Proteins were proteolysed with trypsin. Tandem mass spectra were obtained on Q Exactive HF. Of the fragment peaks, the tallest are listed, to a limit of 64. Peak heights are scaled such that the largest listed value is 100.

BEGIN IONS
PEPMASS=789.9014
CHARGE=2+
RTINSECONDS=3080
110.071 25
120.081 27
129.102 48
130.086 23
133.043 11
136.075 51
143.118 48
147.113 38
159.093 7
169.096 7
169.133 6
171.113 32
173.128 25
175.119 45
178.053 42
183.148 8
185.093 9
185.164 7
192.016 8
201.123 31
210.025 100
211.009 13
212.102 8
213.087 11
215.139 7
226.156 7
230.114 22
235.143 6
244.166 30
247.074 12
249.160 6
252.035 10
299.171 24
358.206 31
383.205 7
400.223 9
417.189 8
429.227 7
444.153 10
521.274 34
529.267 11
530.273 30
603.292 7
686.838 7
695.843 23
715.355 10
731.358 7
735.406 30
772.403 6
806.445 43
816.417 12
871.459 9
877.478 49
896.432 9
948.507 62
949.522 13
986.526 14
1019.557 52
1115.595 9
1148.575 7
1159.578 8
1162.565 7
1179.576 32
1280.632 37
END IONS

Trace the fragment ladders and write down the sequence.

Precursor (2+) at m/z 789.9014: neutral mass 1577.788 Da.

y-ion series, C-terminus onward, starting at 19.018 (water plus a proton):
y1 147.113: +128.095 = K
y2 244.166: +97.053 = P
y(n) 358.206: +114.040 = a gap consistent with N, or G + G
y(n) 521.274: +163.068 = Y
y(n) 735.406: +214.132 = a gap (could be L/I + T, in either order)
y(n) 806.445: +71.039 = A
y(n) 877.478: +71.033 = A
y(n) 948.507: +71.029 = A
y(n) 1019.557: +71.050 = A
y(n) 1179.576: +160.019 = C(+57.02)
y(n) 1280.632: +101.056 = T
Step from the final y ion to the whole peptide (MH+): 298.16 = an unresolved gap

b fragments, read from the N-terminus, starting with one proton (1.007):
b2 171.113: +170.106 = a gap (could be A + V, or G + L/I, in either order)
b3 299.171: +128.058 = Q
b4 400.223: +101.052 = T

These singly charged ions give only part of the sequence: [170.106]QTC(cam)AAAA[214.132]Y[114.040]PK.

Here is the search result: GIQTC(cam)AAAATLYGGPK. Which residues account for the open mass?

GI weighs 170.106, for the gap of 170.106.
TL weighs 214.132, for the gap of 214.132.
GG weighs 114.043, for the gap of 114.040.
The whole peptide comes to 1577.787 Da, against 1577.788 measured.

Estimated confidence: 0.99
Assigned peaks: 948.507 = y10, 1019.557 = y11, 136.075 = immonium Y, 877.478 = y9, 143.118 = a2, 129.102 = y1-H2O, 806.445 = y8, 147.113 = y1, 1280.632 = y13, 521.274 = y5, 1179.576 = y12, 171.113 = b2, 358.206 = y4, 735.406 = y7, 244.166 = y2, 299.171 = b3, 695.843 = y14-H2O++, 130.086 = y1-NH3, 230.114 = int(QT), 133.043 = immonium C(cam), 400.223 = b4, 212.102 = int(GGP), 215.139 = int(TL), 1162.565 = y12-NH3, 226.156 = y2-H2O